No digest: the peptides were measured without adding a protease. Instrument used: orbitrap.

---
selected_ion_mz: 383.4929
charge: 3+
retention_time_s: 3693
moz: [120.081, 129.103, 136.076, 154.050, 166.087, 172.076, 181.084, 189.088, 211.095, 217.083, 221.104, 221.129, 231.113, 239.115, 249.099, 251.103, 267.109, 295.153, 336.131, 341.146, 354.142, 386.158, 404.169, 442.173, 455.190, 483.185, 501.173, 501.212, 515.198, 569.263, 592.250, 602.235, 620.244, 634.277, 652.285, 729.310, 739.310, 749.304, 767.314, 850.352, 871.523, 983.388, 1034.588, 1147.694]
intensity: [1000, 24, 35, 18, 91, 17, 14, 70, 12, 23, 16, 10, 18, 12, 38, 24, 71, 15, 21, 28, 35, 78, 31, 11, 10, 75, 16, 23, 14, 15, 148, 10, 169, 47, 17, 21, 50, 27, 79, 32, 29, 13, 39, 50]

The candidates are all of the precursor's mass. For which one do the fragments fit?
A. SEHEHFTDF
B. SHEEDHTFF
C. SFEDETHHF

Selected: A, SEHEHFTDF. Per candidate, the matched b and y ions number 7 for A, 4 for B and 2 for C.

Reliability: confident, 99%
Ion assignments:
120.081 Imm-F
166.087 y1
189.088 a2
217.083 b2
239.115 EH-CO internal
249.099 EH-H2O internal
267.109 EH internal
336.131 b3-H2O
354.142 b3
386.158 HEH-H2O internal
404.169 HEH internal
455.190 a4
483.185 b4
501.212 HFTD internal
592.250 a5
602.235 b5-H2O
620.244 b5
749.304 b6-H2O
767.314 b6
850.352 b7-H2O
983.388 b8